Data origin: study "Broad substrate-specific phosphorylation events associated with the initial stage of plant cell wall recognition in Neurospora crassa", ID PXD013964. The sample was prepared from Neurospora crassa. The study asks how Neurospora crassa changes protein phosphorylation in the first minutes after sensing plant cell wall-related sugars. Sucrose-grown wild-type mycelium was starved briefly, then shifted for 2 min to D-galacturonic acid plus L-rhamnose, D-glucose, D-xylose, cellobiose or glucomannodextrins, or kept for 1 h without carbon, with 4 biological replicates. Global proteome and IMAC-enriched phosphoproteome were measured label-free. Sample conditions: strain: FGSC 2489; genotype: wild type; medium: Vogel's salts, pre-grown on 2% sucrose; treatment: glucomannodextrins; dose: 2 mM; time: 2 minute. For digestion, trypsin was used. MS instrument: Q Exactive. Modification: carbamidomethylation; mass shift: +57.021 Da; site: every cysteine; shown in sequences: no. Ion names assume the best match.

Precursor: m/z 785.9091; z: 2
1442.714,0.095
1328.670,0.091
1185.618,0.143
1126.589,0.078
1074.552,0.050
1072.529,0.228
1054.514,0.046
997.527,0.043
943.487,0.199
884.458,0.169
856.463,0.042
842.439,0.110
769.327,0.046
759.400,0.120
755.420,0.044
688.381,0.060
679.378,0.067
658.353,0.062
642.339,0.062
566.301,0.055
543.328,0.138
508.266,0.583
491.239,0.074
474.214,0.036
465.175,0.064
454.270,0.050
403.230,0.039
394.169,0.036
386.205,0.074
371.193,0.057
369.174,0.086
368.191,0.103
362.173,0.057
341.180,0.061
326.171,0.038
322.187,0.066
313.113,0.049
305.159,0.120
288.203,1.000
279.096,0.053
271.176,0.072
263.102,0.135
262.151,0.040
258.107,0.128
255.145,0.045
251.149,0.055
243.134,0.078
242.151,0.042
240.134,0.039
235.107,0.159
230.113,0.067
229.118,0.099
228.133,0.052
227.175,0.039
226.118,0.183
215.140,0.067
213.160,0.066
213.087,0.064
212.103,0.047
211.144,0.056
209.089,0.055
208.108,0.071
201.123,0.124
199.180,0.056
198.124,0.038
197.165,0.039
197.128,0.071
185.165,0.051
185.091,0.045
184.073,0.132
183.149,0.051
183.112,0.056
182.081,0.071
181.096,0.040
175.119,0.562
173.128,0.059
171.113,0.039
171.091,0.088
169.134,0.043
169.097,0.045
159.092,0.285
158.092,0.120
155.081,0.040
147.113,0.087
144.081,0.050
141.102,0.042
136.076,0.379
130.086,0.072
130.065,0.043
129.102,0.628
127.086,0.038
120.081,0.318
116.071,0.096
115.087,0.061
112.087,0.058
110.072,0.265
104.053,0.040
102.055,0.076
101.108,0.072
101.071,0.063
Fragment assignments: [(175.12, "y1"), (288.20, "y2"), (403.23, "y3"), (679.38, "y5"), (842.44, "y6"), (943.49, "y7"), (1072.53, "y8"), (1185.62, "y9"), (1328.67, "y10"), (1442.71, "y11"), (386.21, "b3"), (158.09, "y1-NH3"), (271.18, "y2-NH3"), (1054.51, "y8-H2O"), (226.12, "b2-NH3"), (368.19, "b3-H2O"), (369.17, "b3-NH3"), (101.11, "a1"), (371.19, "NE[Methyl]L internal"), (102.06, "E immonium"), (112.09, "R-NH3 immonium"), (136.08, "Y immonium")]
Match: KNE[Methyl]LETYIYDLR (confidence 90%)
Mods: methylation on E3
Monoisotopic mass: 1569.8039 Da
Mass error: -0.1 ppm
Share of listed intensity explained: 36%
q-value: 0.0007
Neutral mass: 1569.804 Da